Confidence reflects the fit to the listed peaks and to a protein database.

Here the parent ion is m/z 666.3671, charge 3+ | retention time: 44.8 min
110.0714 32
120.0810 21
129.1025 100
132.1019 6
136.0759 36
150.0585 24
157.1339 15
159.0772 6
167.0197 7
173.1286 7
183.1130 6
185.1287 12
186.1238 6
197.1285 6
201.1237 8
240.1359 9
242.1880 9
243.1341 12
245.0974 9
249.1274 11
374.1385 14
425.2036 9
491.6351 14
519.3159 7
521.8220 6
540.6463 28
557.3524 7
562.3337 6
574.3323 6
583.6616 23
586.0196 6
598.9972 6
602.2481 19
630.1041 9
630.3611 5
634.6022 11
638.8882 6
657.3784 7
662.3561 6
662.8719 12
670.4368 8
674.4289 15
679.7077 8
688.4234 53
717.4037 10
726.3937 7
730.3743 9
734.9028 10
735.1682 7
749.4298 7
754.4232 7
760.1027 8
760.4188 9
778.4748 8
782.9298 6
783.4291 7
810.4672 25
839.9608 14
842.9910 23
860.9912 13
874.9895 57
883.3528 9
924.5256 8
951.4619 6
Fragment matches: 874.9895 (b16++); 688.4234 (b13++); 110.0714 (immonium H); 810.4672 (b15++); 150.0585 (y1); 157.1339 (a2); 374.1385 (int PM[Oxidation]E); 185.1287 (b2); 249.1274 (y2); 924.5256 (b17++); 670.4368 (b6); 557.3524 (b5); 638.8882 (b12++)
Proposed sequence: ALLKMLKHGRAGVPM[Oxidation]EVM
How sure: fairly high, 90%
Other possibilities: none in contention
PTMs: oxidation on M15
Precursor mass error: +0.5 ppm
Intensity explained: 31%
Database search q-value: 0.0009
Taxon: Homo sapiens
Observed mass: 1996.079 Da
Order taken from the database: A1-L2, L3-M5, K7-G12, P14-M15

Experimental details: The study's record names Escherichia coli and Homo sapiens. The study asks whether proteasome-derived peptides act as antimicrobial defense peptides and how proteasome composition changes during bacterial infection. A549 lung epithelial cells were infected with Salmonella enterica for 1 or 4 hours in triplicate and analysed by whole-cell shotgun proteomics, peptidomics of proteasome-derived peptides (MAPP) and proteasome pull-down proteomics. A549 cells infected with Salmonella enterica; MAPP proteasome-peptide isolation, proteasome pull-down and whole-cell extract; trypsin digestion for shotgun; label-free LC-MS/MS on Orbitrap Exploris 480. The sample: strain: A549; material: cells. No digest: the peptides were measured without adding a protease. Acquired on Orbitrap Exploris 480 with HCD.